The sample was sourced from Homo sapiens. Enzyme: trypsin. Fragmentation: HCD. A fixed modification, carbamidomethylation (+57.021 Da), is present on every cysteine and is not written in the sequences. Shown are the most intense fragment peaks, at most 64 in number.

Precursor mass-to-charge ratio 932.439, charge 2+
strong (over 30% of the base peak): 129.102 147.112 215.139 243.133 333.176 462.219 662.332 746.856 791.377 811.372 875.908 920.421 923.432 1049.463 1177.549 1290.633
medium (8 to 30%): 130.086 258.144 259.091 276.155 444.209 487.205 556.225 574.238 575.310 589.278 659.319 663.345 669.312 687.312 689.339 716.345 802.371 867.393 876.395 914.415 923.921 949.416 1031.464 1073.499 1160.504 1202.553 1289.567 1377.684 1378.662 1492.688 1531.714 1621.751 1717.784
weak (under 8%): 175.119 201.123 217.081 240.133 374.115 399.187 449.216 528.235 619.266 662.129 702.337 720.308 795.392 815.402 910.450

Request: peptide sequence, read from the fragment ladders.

Since the precursor at m/z 932.439 has charge 2+, its neutral mass is 1862.863 Da.

y series (read from the C-terminus; start 19.018, water plus a proton):
y1 147.112: +128.094 = K
y2 276.155: +129.043 = E
y3 333.176: +57.021 = G
y4 462.219: +129.043 = E
y5 575.310: +113.091 = L/I
y6 662.332: +87.022 = S
y7 791.377: +129.045 = E
y8 920.421: +129.044 = E
y9 1049.463: +129.042 = E
y10 1177.549: +128.086 = K
y11 1290.633: +113.084 = L/I
y12 1377.684: +87.051 = S
y14 1621.751: +244.067 = a gap that fits D + E (order open)
Subtracting the last y ion from MH+: 242.12 = a gap that fits E + L/I, or K + N, or N + Q (order open)

b-ion series, N-terminus onward, starting at 1.007 (a proton):
b2 243.133: +242.126 = a gap that fits E + L/I, or K + N (order open)
b4 487.205: +244.072 = a gap that fits D + E, or M(+15.99) + P (order open)
b5 574.238: +87.033 = S
b6 687.312: +113.074 = L/I
b7 815.402: +128.090 = K
b9 1073.499: +258.097 = a gap consistent with E + E
b10 1202.553: +129.054 = E
b11 1289.567: +87.014 = S
b13 1531.714: +242.147 = a gap that fits K + N (order open)
b(n) 1717.784: +186.070 = a gap that fits W, or A + D, or E + G (order open)
From the final b ion to the whole peptide (MH+ minus water): 128.08 = K

Reading, N- to C-terminus: [gap 242.126][gap 244.072]SLKEEESLEGEK (unresolved stretches are given as masses). Each L may be isoleucine.

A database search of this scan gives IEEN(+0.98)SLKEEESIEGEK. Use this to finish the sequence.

IE weighs 242.127, for the gap of 242.126.
EN(+0.98) weighs 244.070, for the gap of 244.072.
Peptide mass: 1862.863 Da (calculated).

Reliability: 0.99
Labelled peaks: 147.112 -> y1; 276.155 -> y2; 333.176 -> y3; 462.219 -> y4; 575.310 -> y5; 662.332 -> y6; 791.377 -> y7; 920.421 -> y8; 1049.463 -> y9; 1177.549 -> y10; 589.278 -> y10(2+); 1290.633 -> y11; 1377.684 -> y12; 689.339 -> y12(2+); 1492.688 -> y13; 746.856 -> y13(2+); 1621.751 -> y14; 811.372 -> y14(2+); 875.908 -> y15(2+); 243.133 -> b2; 487.205 -> b4; 574.238 -> b5; 687.312 -> b6; 815.402 -> b7; 1073.499 -> b9; 1202.553 -> b10; 1289.567 -> b11; 1531.714 -> b13; 1717.784 -> b15; 129.102 -> y1-H2O; 130.086 -> y1-NH3; 258.144 -> y2-H2O; 444.209 -> y4-H2O; 1031.464 -> y9-H2O; 802.371 -> y14-H2O(2+); 867.393 -> y15-NH3(2+); 556.225 -> b5-H2O; 669.312 -> b6-H2O; 215.139 -> a2; 923.432 -> parent-H2O(2+); 923.921 -> parent-NH3(2+); 201.123 -> internal SL; 217.081 -> internal ES; 259.091 -> internal EE